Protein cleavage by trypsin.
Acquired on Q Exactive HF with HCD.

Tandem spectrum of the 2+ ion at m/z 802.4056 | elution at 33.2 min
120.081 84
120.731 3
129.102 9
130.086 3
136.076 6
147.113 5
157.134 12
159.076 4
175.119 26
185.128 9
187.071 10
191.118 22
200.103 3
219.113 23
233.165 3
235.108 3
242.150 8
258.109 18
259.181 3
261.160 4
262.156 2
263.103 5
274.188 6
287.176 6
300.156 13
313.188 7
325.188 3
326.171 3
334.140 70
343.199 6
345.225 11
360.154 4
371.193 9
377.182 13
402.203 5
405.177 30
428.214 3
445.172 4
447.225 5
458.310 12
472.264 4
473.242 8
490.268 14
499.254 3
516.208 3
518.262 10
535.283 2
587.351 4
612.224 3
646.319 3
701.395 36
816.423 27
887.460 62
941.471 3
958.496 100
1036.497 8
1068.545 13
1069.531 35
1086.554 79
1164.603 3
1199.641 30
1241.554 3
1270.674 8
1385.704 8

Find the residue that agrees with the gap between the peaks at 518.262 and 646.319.
The interval measures 128.057 and matches glutamine (Q), residue mass 128.059.

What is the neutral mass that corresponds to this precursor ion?
In daltons, 1602.797, from (m/z − 1.00728) × 2.

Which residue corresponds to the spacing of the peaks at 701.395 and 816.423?
The distance between the peaks is 115.028, which fits the residue mass of aspartate (D), 115.027.

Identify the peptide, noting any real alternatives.
FADALQAADNELAVR (0.99)

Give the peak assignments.
120.081 F immonium, 157.134 internal AL-28, 159.076 internal AD-28, 175.119 y1, 185.128 internal AL, 187.071 internal AD, 191.118 a2, 200.103 internal QA, 219.113 b2, 242.150 internal LQ, 258.109 internal ADA, 274.188 y2, 300.156 internal DAL, 313.188 internal ALQ, 334.140 b3, 345.225 y3, 371.193 internal ADAL, 377.182 a4, 405.177 b4, 428.214 internal DALQ, 458.310 y4, 490.268 a5, 518.262 b5, 587.351 y5, 646.319 b6, 701.395 y6, 816.423 y7, 887.460 y8, 941.471 y9-17, 958.496 y9, 1068.545 y10-18, 1069.531 y10-17, 1086.554 y10, 1199.641 y11, 1270.674 y12, 1385.704 y13

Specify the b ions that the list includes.
b2, b3, b4, b5 and b6.

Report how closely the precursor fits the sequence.
The m/z calculates to 802.4074, so the error is -2.2 ppm.